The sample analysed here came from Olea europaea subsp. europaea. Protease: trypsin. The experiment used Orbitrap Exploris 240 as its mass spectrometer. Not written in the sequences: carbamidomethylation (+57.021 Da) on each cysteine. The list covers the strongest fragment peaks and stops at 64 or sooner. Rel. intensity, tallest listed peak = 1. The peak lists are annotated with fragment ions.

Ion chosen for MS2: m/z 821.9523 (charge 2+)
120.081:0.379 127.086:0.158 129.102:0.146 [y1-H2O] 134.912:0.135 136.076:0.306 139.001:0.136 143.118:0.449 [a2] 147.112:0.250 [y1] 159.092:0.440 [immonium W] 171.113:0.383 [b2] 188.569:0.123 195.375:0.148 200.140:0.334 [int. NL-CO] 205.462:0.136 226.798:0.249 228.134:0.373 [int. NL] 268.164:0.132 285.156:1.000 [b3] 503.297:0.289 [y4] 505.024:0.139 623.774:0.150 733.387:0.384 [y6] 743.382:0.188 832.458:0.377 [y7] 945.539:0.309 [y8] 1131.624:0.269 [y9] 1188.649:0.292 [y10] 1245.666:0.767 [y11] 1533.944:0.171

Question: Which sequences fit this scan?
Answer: AVNLGGWLVTEGWIK
Confidence in the match: 99%

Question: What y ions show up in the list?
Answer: y1, y4, y6, y7, y8, y9, y10 and y11.